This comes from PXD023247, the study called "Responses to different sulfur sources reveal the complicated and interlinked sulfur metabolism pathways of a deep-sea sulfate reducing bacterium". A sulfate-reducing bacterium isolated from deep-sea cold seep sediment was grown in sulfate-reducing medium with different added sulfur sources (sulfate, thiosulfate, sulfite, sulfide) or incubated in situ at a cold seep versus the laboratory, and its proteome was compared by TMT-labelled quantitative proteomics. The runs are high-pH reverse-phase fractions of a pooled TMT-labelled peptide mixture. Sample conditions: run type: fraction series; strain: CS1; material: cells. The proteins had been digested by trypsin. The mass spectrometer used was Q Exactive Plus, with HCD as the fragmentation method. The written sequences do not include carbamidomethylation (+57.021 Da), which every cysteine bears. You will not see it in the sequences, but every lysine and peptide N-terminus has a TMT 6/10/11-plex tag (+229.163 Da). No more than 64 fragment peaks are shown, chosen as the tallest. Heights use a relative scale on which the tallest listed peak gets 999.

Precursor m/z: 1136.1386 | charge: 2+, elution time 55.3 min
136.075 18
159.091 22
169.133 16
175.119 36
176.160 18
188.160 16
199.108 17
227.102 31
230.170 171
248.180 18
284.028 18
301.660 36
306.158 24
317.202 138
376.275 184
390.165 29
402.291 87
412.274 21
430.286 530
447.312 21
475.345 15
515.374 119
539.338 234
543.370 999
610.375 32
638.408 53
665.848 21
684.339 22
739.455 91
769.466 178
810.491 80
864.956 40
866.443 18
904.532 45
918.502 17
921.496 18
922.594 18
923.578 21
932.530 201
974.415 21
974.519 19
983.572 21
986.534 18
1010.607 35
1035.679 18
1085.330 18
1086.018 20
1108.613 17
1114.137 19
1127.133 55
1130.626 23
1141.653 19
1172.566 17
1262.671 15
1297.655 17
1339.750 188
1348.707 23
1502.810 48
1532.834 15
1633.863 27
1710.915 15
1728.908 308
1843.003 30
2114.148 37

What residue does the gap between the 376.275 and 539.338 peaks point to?
gap=163.063; residue=tyrosine (Y); residue mass=163.063

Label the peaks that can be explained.
376.275 -> y1 +K; 539.338 -> y2 +Y; 638.408 -> y3 +V; 739.455 -> y4 +T; 810.491 -> y5 +A; 923.578 -> y6 +L; 1010.607 -> y7 +S; 1141.653 -> y8 +M; 1339.750 -> y10 +PT; 1502.810 -> y11 +Y; 1728.908 -> y13 +PE; 864.956 -> y13 2+; 921.496 -> y14 2+ +L; 317.202 -> b1 +S; 430.286 -> b2 +L; 543.370 -> b3 +L; 769.466 -> b5 +PE; 932.530 -> b6 +Y; 1130.626 -> b8 +PT; 1348.707 -> b10 +MS; 1532.834 -> b12 +LA; 1633.863 -> b13 +T; 412.274 -> b2-H2O; 402.291 -> a2; 515.374 -> a3; 904.532 -> a6; 1127.133 -> precursor-H2O 2+; 199.108 -> internal PT; 227.102 -> internal PE; 390.165 -> internal PEY; 136.075 -> Y immonium; 230.170 -> cleaved tag

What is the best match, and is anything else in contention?
SLLPEYPTMSLATVYK (firm)

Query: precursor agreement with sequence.
Taking 1136.1392 as the calculated m/z, the error equals -0.5 ppm.

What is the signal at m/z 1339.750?
m/z 1339.750: y10, the last 10 residues (PTMSLATVYK), charge 1+.